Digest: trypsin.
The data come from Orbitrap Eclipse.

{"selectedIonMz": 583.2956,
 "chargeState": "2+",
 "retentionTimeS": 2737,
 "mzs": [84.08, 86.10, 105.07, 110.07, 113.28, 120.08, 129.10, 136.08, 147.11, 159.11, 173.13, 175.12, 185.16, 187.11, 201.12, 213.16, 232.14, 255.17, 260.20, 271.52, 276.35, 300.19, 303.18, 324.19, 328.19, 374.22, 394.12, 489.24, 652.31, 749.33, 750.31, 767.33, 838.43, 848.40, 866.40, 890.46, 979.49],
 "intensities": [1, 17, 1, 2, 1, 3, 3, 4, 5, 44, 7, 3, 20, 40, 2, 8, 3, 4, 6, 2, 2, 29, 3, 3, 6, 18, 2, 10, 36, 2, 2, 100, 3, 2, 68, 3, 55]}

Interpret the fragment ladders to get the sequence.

With m/z 583.2956 and charge 2+, the precursor has a neutral mass of 1164.577 Da.

Here is the y series, read from the C-terminus and starting from water plus a proton (19.018):
y1 175.12: +156.10 = R
y2 232.14: +57.02 = G
y3 303.18: +71.04 = A
y4 374.22: +71.04 = A
y5 489.24: +115.02 = D
y6 652.31: +163.07 = Y
y7 767.33: +115.02 = D
y8 866.40: +99.07 = V
y9 979.49: +113.09 = L/I
Delta (MH+ - last y): 186.09 = tentatively W, or S + V, order unknown

b series, N-terminal end first, starting from the mass of a proton (1.007):
b2 187.11: +186.10 = tentatively S + V, order unknown
b3 300.19: +113.08 = L/I

These steps get as far as <gap 186.10>LVDYDAAGR, leaving the gaps open. Mass does not tell L from I, so L stands for either.

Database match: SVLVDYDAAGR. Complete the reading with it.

Gap 186.10 -> SV (186.100)
Its calculated mass is 1164.578 Da, and the precursor gives 1164.577.

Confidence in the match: confident
Labelled peaks:
ion	m/z
y7	767.33
y8	866.40
y9	979.49
a2	159.11
b2	187.11
y6	652.31
b3	300.19
int(VL-CO)	185.16
y4	374.22
imm. L/I	86.10
y5	489.24
int(VL)	213.16
int(LVD)	328.19
imm. Y	136.08
y1	175.12
y3	303.18
y2	232.14
y8-H2O	848.40
y7-NH3	750.31
y7-H2O	749.33
int(DYD)	394.12